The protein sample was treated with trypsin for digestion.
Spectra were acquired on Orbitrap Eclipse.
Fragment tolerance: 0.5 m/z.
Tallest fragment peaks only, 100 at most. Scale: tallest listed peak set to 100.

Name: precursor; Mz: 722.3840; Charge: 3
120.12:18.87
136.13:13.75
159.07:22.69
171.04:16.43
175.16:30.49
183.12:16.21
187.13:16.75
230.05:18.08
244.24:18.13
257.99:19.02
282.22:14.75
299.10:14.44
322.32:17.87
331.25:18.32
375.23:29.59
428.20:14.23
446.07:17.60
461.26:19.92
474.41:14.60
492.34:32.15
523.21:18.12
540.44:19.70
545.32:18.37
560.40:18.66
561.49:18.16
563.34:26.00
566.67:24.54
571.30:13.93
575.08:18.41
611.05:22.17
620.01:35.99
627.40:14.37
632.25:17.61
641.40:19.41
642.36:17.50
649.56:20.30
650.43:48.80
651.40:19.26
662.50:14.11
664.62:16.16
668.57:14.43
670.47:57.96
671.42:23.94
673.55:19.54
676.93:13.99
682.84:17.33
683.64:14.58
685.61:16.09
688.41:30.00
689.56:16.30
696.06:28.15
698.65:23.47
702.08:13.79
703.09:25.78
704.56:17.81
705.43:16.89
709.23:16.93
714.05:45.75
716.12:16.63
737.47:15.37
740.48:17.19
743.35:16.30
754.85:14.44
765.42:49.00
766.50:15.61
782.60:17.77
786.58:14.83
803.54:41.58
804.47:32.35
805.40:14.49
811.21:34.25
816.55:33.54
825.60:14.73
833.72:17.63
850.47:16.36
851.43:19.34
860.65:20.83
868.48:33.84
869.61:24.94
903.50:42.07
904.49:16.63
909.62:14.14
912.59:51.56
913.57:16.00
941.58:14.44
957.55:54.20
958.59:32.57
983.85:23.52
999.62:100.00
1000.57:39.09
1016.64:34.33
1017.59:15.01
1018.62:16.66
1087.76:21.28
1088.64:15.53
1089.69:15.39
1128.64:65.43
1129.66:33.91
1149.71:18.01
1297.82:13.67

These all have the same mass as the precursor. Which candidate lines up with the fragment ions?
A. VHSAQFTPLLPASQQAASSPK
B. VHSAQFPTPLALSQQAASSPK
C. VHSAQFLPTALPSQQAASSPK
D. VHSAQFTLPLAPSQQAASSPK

B fits best. How many b and y ions match? 13 for A, 17 for B, 11 for C and 12 for D.

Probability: 0.99
Interpreted peaks: 670.47: b6 | 903.50: y9 | 803.54: b15++ | 1016.64: y10 | 868.48: b8 | 816.55: y8 | 688.41: y7 | 1087.76: y11 | 649.56: y13++ | 851.43: b8-NH3 | 120.12: imm F | 560.40: y6 | 331.25: y3 | 244.24: y2 | 1149.71: b11 | 904.49: y9 M+1 | 850.47: b8-H2O | 689.56: y7 M+1 | 1088.64: y11 M+1 | 1017.59: y10 M+1 | 1297.82: y13